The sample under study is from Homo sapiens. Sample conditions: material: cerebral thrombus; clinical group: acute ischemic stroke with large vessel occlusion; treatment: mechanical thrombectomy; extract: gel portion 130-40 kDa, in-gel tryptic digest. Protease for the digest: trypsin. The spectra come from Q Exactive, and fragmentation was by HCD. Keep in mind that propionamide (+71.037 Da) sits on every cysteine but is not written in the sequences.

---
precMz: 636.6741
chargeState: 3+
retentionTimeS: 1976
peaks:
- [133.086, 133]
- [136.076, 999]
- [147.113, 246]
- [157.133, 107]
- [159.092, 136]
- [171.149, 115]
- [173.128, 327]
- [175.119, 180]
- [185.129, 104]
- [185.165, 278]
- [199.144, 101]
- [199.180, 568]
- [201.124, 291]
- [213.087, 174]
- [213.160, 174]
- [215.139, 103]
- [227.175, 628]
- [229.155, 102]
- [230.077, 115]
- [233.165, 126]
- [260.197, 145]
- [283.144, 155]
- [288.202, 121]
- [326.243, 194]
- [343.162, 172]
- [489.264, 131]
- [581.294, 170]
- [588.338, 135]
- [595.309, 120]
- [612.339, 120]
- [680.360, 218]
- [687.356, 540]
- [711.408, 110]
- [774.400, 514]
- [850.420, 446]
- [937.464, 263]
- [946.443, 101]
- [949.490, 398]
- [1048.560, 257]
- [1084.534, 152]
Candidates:
1) VLNDIGVIFYGEVNDIK | 99%
Chemical formula: C88H138N20O27
Theoretical neutral mass: 1907.0040 Da
Intensity explained: 38%
Bonds covered: 10 of 16
Protein's organism: Homo sapiens
Neutral mass: 1907.000 Da
Specificity: one end was not made by the enzyme
Explained peaks:
147.11 → y1
260.20 → y2
489.26 → y4
588.34 → y5
774.40 → y7
937.46 → y8
1084.53 → y9
213.16 → b2
612.34 → b6
711.41 → b7
595.31 → b6-17
185.17 → a2
343.16 → internal-LND
136.08 → immonium Y